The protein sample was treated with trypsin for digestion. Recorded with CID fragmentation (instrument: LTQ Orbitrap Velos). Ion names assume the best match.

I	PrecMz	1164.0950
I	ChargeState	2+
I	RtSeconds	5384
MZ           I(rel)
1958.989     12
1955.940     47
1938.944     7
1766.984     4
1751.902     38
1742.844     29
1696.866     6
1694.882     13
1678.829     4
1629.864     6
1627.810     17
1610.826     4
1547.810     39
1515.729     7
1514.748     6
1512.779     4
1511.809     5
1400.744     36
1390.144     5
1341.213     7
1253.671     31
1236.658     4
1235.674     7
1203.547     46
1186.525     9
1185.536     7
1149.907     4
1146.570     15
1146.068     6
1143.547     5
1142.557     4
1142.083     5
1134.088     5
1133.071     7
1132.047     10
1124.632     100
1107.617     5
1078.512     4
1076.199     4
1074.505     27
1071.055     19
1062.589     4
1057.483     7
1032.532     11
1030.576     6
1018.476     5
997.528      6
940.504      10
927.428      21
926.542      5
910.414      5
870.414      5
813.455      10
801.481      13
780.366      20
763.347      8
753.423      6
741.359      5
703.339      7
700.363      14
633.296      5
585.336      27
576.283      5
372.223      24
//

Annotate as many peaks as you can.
{"y3 +PQK": 372.223, "y5 +NV": 585.336, "y6 +D": 700.363, "y7 +I": 813.455, "y8 +L": 926.542, "y10 +PT": 1124.632, "y11 +E": 1253.671, "y12 +F": 1400.744, "y13 +F": 1547.810, "y14 +F": 1694.882, "y15 +G": 1751.902, "y16++ +K": 940.504, "y17++ +N": 997.528, "y18++ +F": 1071.055, "b5": 576.283, "b6 +G": 633.296, "b7 +F": 780.366, "b8 +F": 927.428, "b9 +F": 1074.505, "b10 +E": 1203.547, "b13 +PTL": 1514.748, "b14 +I": 1627.810, "b15 +D": 1742.844, "b17 +NV": 1955.940, "y10-NH3": 1107.617, "y11-H2O": 1235.674, "y11-NH3": 1236.658, "b7-NH3": 763.347, "b8-NH3": 910.414, "b9-NH3": 1057.483, "b10-H2O": 1185.536, "b10-NH3": 1186.525, "b17-NH3": 1938.944}

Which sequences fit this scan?
GEFNKGFFFEPTLIDNVPQK, 0.90

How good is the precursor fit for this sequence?
The calculated m/z equals 1164.0890; accordingly, the error equals +5.2 ppm.

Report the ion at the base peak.
The peak at m/z 1124.632 is the ion y10, which here means the last 10 residues (PTLIDNVPQK), charge 1+.

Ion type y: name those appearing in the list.
y3, y5, y6, y7, y8, y10, y11, y12, y13, y14, y15, y16, y17 and y18.